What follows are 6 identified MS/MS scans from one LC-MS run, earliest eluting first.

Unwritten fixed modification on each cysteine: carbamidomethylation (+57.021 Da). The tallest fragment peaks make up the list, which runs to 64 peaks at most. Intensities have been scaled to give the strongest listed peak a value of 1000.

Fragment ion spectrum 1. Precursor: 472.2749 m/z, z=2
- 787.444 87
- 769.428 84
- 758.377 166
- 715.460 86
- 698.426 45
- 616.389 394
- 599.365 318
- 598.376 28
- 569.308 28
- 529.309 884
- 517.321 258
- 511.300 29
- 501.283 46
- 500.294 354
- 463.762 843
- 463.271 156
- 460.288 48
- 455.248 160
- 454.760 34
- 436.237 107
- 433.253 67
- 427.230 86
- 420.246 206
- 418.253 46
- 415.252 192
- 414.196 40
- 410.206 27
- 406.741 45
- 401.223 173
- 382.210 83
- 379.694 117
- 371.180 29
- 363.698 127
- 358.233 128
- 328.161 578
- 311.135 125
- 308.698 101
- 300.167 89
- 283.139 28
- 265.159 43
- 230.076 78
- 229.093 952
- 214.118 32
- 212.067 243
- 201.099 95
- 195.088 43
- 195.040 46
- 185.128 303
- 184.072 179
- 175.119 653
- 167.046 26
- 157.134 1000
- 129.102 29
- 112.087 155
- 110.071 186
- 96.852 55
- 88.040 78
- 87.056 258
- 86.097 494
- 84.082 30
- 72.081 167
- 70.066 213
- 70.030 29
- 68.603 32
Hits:
#1 NNVVVSRR, secure, 99%
Assigned peaks:
- 787.444 87 (?)
- 769.428 84 (b7)
- 758.377 166 (?)
- 715.460 86 (y6)
- 698.426 45 (y6-NH3)
- 616.389 394 (y5)
- 599.365 318 (y5-NH3)
- 598.376 28 (y5-H2O)
- 569.308 28 (?)
- 529.309 884 (?)
- 517.321 258 (y4)
- 511.300 29 (?)
- 501.283 46 (?)
- 500.294 354 (y4-NH3)
- 463.762 843 (p-NH3^2+)
- 463.271 156 (p-H2O^2+)
- 460.288 48 (?)
- 455.248 160 (?)
- 454.760 34 (?)
- 436.237 107 (?)
- 433.253 67 (?)
- 427.230 86 (b4)
- 420.246 206 (?)
- 418.253 46 (y3)
- 415.252 192 (y7^2+)
- 414.196 40 (?)
- 410.206 27 (b4-NH3)
- 406.741 45 (y7-NH3^2+)
- 401.223 173 (y3-NH3)
- 382.210 83 (?)
- 379.694 117 (?)
- 371.180 29 (?)
- 363.698 127 (?)
- 358.233 128 (y6^2+)
- 328.161 578 (b3)
- 311.135 125 (b3-NH3)
- 308.698 101 (y5^2+)
- 300.167 89 (a3)
- 283.139 28 (?)
- 265.159 43 (?)
- 230.076 78 (?)
- 229.093 952 (b2)
- 214.118 32 (internal NV)
- 212.067 243 (b2-NH3)
- 201.099 95 (a2)
- 195.088 43 (?)
- 195.040 46 (?)
- 185.128 303 (?)
- 184.072 179 (?)
- 175.119 653 (y1)
- 167.046 26 (?)
- 157.134 1000 (?)
- 129.102 29 (?)
- 112.087 155 (immonium R-NH3)
- 110.071 186 (?)
- 96.852 55 (?)
- 88.040 78 (?)
- 87.056 258 (a1)
- 86.097 494 (?)
- 84.082 30 (?)
- 72.081 167 (immonium V)
- 70.066 213 (?)
- 70.030 29 (?)
- 68.603 32 (?)

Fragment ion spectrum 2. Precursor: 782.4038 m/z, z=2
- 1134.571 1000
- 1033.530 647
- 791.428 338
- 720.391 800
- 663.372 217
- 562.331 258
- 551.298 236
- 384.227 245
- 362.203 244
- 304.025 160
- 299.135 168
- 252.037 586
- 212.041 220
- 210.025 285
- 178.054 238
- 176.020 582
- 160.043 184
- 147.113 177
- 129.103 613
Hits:
#1 AGTSLTNQAGTSLTNK, probable, 90%
Assigned peaks:
- 1134.571 1000 (y11)
- 1033.530 647 (y10)
- 791.428 338 (y8)
- 720.391 800 (y7)
- 663.372 217 (y6)
- 562.331 258 (?)
- 551.298 236 (?)
- 384.227 245 (?)
- 362.203 244 (y3)
- 304.025 160 (?)
- 299.135 168 (b4-H2O)
- 252.037 586 (?)
- 212.041 220 (?)
- 210.025 285 (?)
- 178.054 238 (?)
- 176.020 582 (?)
- 160.043 184 (?)
- 147.113 177 (y1)
- 129.103 613 (y1-H2O)

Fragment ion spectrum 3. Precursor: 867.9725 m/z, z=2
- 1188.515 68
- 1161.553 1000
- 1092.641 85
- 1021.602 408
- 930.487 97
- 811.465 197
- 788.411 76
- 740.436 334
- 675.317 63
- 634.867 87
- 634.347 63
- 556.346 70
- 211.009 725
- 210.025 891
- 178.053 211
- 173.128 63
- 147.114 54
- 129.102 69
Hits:
#1 SLQAGGEAPIAPSPIQAK, probable, 90%
Assigned peaks:
- 1188.515 68 (?)
- 1161.553 1000 (?)
- 1092.641 85 (y11)
- 1021.602 408 (y10)
- 930.487 97 (?)
- 811.465 197 (y8)
- 788.411 76 (?)
- 740.436 334 (y7)
- 675.317 63 (?)
- 634.867 87 (?)
- 634.347 63 (?)
- 556.346 70 (y5)
- 211.009 725 (?)
- 210.025 891 (?)
- 178.053 211 (?)
- 173.128 63 (a2)
- 147.114 54 (y1)
- 129.102 69 (y1-H2O)

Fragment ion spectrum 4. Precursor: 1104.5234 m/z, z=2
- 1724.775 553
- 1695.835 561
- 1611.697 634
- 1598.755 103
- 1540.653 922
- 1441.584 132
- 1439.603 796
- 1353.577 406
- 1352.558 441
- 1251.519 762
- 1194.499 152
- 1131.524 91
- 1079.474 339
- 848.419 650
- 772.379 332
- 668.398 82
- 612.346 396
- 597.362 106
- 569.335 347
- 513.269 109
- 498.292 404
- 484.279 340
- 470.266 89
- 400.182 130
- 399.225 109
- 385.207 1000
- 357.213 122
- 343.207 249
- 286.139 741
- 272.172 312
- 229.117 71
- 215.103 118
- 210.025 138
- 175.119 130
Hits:
#1 VDAVVLATSTGDFCCPATAPR, secure, 99%
Assigned peaks:
- 1724.775 553 (y16)
- 1695.835 561 (?)
- 1611.697 634 (y15)
- 1598.755 103 (?)
- 1540.653 922 (y14)
- 1441.584 132 (?)
- 1439.603 796 (y13)
- 1353.577 406 (?)
- 1352.558 441 (y12)
- 1251.519 762 (y11)
- 1194.499 152 (y10)
- 1131.524 91 (?)
- 1079.474 339 (y9)
- 848.419 650 (?)
- 772.379 332 (y7)
- 668.398 82 (b7)
- 612.346 396 (y6)
- 597.362 106 (b6)
- 569.335 347 (?)
- 513.269 109 (?)
- 498.292 404 (?)
- 484.279 340 (b5)
- 470.266 89 (?)
- 400.182 130 (?)
- 399.225 109 (?)
- 385.207 1000 (b4)
- 357.213 122 (a4)
- 343.207 249 (y3)
- 286.139 741 (b3)
- 272.172 312 (y2)
- 229.117 71 (?)
- 215.103 118 (b2)
- 210.025 138 (?)
- 175.119 130 (y1)

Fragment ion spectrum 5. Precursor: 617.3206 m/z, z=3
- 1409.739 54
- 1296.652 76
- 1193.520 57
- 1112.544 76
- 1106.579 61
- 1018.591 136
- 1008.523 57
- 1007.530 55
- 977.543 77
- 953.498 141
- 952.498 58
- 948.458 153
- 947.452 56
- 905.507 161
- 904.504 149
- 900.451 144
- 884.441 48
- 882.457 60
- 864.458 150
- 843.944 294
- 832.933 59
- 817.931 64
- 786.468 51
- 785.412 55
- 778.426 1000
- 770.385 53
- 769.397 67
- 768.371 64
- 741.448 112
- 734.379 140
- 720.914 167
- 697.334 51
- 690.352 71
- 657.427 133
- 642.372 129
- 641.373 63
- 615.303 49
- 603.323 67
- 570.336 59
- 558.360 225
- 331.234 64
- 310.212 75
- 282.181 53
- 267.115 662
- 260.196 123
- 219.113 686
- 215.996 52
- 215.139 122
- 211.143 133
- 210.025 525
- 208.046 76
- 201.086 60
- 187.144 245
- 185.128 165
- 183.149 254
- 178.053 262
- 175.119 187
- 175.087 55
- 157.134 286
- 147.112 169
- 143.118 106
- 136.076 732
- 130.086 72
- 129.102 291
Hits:
#1 YMDAQRGELEVGGLALK, secure, 99%
Assigned peaks:
- 1409.739 54 (?)
- 1296.652 76 (?)
- 1193.520 57 (b10)
- 1112.544 76 (?)
- 1106.579 61 (?)
- 1018.591 136 (?)
- 1008.523 57 (?)
- 1007.530 55 (?)
- 977.543 77 (?)
- 953.498 141 (?)
- 952.498 58 (?)
- 948.458 153 (?)
- 947.452 56 (?)
- 905.507 161 (?)
- 904.504 149 (?)
- 900.451 144 (?)
- 884.441 48 (?)
- 882.457 60 (?)
- 864.458 150 (?)
- 843.944 294 (y16^2+)
- 832.933 59 (?)
- 817.931 64 (?)
- 786.468 51 (y8)
- 785.412 55 (?)
- 778.426 1000 (y15^2+)
- 770.385 53 (?)
- 769.397 67 (?)
- 768.371 64 (?)
- 741.448 112 (?)
- 734.379 140 (?)
- 720.914 167 (y14^2+)
- 697.334 51 (?)
- 690.352 71 (?)
- 657.427 133 (y7)
- 642.372 129 (?)
- 641.373 63 (?)
- 615.303 49 (?)
- 603.323 67 (?)
- 570.336 59 (?)
- 558.360 225 (y6)
- 331.234 64 (y3)
- 310.212 75 (?)
- 282.181 53 (?)
- 267.115 662 (a2)
- 260.196 123 (y2)
- 219.113 686 (?)
- 215.996 52 (?)
- 215.139 122 (?)
- 211.143 133 (?)
- 210.025 525 (?)
- 208.046 76 (?)
- 201.086 60 (?)
- 187.144 245 (?)
- 185.128 165 (?)
- 183.149 254 (?)
- 178.053 262 (?)
- 175.119 187 (?)
- 175.087 55 (?)
- 157.134 286 (?)
- 147.112 169 (y1)
- 143.118 106 (?)
- 136.076 732 (immonium Y)
- 130.086 72 (y1-NH3)
- 129.102 291 (y1-H2O)

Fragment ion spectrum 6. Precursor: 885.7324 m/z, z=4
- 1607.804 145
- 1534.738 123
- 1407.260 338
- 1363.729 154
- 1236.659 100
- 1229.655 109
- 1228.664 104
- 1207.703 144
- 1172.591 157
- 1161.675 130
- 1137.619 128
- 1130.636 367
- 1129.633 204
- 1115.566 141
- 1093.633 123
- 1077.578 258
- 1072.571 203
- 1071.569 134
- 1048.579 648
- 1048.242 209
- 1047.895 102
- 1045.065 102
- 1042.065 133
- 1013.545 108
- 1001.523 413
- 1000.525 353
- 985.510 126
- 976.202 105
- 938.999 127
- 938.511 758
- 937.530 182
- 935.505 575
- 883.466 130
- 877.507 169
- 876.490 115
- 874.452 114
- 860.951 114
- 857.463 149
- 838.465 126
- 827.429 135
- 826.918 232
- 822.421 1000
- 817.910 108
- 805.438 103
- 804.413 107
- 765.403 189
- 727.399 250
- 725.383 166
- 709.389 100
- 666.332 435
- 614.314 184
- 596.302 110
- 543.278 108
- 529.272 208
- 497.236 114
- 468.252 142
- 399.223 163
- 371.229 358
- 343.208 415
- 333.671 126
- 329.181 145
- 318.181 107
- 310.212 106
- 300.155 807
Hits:
#1 LADVSQLPVLDDGKLVGVIDESDILLGVHADAPR, secure, 98%
Assigned peaks:
- 1607.804 145 (y15)
- 1534.738 123 (?)
- 1407.260 338 (y27^2+)
- 1363.729 154 (y13)
- 1236.659 100 (?)
- 1229.655 109 (?)
- 1228.664 104 (?)
- 1207.703 144 (?)
- 1172.591 157 (?)
- 1161.675 130 (y11)
- 1137.619 128 (y22^2+)
- 1130.636 367 (?)
- 1129.633 204 (?)
- 1115.566 141 (?)
- 1093.633 123 (?)
- 1077.578 258 (?)
- 1072.571 203 (?)
- 1071.569 134 (?)
- 1048.579 648 (y10)
- 1048.242 209 (?)
- 1047.895 102 (y30^3+)
- 1045.065 102 (y20^2+)
- 1042.065 133 (?)
- 1013.545 108 (?)
- 1001.523 413 (?)
- 1000.525 353 (?)
- 985.510 126 (?)
- 976.202 105 (y28^3+)
- 938.999 127 (y18^2+)
- 938.511 758 (y27^3+)
- 937.530 182 (?)
- 935.505 575 (y9)
- 883.466 130 (?)
- 877.507 169 (?)
- 876.490 115 (?)
- 874.452 114 (?)
- 860.951 114 (y16^2+)
- 857.463 149 (y33^4+)
- 838.465 126 (?)
- 827.429 135 (?)
- 826.918 232 (?)
- 822.421 1000 (y8)
- 817.910 108 (?)
- 805.438 103 (?)
- 804.413 107 (y15^2+)
- 765.403 189 (y7)
- 727.399 250 (b7)
- 725.383 166 (?)
- 709.389 100 (b7-H2O)
- 666.332 435 (y6)
- 614.314 184 (b6)
- 596.302 110 (b6-H2O)
- 543.278 108 (?)
- 529.272 208 (y5)
- 497.236 114 (?)
- 468.252 142 (y9^2+)
- 399.223 163 (b4)
- 371.229 358 (a4)
- 343.208 415 (y3)
- 333.671 126 (y6^2+)
- 329.181 145 (internal SQL)
- 318.181 107 (?)
- 310.212 106 (internal LPV)
- 300.155 807 (b3)

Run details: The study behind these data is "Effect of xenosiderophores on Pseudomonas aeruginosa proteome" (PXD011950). Organism(s): Pseudomonas aeruginosa PAO1. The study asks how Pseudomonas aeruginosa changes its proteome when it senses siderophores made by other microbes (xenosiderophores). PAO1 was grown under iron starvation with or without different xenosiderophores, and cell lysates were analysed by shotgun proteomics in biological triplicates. Sample details: strain: PAO1; material: cell lysate; medium: iron-starvation medium. Enzyme: trypsin. The mass spectrometer was Q Exactive.